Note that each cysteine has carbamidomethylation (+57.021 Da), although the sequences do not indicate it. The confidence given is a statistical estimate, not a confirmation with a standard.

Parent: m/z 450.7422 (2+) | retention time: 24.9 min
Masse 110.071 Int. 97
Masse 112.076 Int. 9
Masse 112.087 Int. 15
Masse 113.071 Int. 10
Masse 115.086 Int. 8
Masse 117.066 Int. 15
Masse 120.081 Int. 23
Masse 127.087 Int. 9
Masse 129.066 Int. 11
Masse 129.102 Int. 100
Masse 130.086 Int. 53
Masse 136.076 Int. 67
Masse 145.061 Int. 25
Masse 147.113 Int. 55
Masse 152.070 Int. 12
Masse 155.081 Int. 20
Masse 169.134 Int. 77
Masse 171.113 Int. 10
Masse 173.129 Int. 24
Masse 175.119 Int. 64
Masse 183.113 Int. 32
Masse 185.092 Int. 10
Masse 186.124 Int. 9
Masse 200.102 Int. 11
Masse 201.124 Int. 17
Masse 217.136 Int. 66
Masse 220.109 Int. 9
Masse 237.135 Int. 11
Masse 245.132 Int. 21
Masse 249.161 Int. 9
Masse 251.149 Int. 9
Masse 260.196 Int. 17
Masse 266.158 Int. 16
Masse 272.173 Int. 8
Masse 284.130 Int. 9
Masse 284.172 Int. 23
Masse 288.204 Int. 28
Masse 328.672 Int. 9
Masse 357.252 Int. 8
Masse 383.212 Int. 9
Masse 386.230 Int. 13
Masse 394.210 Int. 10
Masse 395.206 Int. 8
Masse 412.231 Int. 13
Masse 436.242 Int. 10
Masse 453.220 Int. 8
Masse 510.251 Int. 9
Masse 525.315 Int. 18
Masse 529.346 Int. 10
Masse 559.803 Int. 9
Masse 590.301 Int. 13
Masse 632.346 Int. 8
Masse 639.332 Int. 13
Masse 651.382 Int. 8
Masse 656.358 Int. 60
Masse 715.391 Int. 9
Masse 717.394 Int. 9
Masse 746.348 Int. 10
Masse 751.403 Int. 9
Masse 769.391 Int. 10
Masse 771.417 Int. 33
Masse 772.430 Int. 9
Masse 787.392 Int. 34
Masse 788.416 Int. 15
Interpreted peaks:
147.113  y1 +K
284.172  y2 +H
412.231  y3 +Q
525.315  y4 +L
656.358  y5 +M
787.392  y6 +M
245.132  b2 +LM
129.102  y1-H2O
130.086  y1-NH3
395.206  y3-NH3
639.332  y5-NH3
217.136  a2
510.251  internal MLQH
110.071  H immonium
Candidate: LMMLQHK (99%)
Mods: none
Formula: C39H69N11O9S2
Error: -2.5 ppm
Share of listed intensity explained: 41%
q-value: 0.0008
Order not fixed by the main ion series: none

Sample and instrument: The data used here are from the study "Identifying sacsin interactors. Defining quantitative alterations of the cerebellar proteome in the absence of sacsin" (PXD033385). The study's record names Homo sapiens and Mus musculus. Conditions of this sample: strain: C57BL/6; material: cerebellum; genotype: Sacs knockout; extract: whole tissue lysate (8 M urea); method: Orbitrap Exploris 480. The peptides result from digestion with trypsin. The technique used to fragment the peptides was HCD.